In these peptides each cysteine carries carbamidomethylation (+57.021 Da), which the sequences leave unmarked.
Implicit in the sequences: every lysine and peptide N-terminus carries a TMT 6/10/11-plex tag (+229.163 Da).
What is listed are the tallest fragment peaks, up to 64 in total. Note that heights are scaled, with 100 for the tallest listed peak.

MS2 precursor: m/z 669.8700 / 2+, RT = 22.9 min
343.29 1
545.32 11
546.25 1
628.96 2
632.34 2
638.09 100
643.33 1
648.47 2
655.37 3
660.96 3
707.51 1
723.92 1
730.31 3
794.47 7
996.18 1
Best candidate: LSDSPSM(+15.99)K
Certainty: 90%
PTMs: oxidation on M7 | Molecular formula: C51[13C]8H101N11[15N]2O19S | Precursor error: -0.9 ppm | Matched intensity: 18% | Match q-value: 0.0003 | Taxon: Homo sapiens | Neutral mass: 1337.725 Da | Order not shown by the fragments: S2-D3, P5-K8
Labelled peaks:
343.29 1 b1
545.32 11 b3
546.25 1 b3 13C
628.96 2 unknown
632.34 2 b4
638.09 100 unknown
643.33 1 unknown
648.47 2 unknown
655.37 3 unknown
660.96 3 prec-18^2
707.51 1 unknown
723.92 1 unknown
730.31 3 unknown
794.47 7 y5
996.18 1 unknown

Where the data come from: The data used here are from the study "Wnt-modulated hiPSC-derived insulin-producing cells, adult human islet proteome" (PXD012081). The sample was prepared from Homo sapiens. Experimental condition: run type: fraction series; material: hiPSC-derived pancreatic endocrine cells and adult pancreatic islets (mixed in TMT pool); extract: basic pH reversed-phase peptide fraction. The digesting enzyme was trypsin. Tandem mass spectra were obtained on Orbitrap Fusion by means of CID fragmentation. Fragment m/z values are accurate only to about 0.5.